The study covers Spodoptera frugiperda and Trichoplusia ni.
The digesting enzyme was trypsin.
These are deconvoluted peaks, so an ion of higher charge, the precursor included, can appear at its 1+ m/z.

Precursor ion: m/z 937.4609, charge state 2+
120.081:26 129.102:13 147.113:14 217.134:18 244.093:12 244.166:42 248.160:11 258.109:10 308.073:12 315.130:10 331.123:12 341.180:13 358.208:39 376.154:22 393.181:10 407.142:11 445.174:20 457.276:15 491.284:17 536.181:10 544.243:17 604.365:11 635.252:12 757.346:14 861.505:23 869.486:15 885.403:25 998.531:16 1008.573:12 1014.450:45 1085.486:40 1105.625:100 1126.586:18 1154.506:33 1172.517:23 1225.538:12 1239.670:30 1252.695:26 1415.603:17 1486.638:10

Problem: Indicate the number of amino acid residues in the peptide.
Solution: 16 amino acid residues.

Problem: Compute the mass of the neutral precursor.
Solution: Using (m/z − 1.00728) × 2, the mass is 1872.907 Da.

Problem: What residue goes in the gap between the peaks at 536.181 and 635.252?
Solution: A residue mass of 99.068, that of valine (V), matches the observed gap of 99.071.

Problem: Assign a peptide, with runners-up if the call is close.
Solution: DLM[Oxidation]C[Carbamidomethyl]VLQEANQVVNPK (0.99)

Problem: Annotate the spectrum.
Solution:
129.102 → y1-18
147.113 → y1
244.166 → y2
315.130 → internal EAN
341.180 → y3-17
358.208 → y3
376.154 → b3
407.142 → internal M[Oxidation]C[Carbamidomethyl]V
457.276 → y4
536.181 → b4
635.252 → b5
869.486 → y8
998.531 → y9
1126.586 → y10
1172.517 → b10-18
1239.670 → y11

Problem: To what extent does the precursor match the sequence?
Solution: Computed m/z 937.4610, giving -0.1 ppm error.

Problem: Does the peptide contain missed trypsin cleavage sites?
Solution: Count: 0.

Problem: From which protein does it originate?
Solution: RNA helicase (LOC118272440, A0A9R0D8X8, Spodoptera frugiperda), residues 522 to 537 (shared; other genes: 2).

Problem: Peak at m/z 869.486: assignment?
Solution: At m/z 869.486: y8, corresponding to the last 8 residues (ANQVVNPK), charge 1+.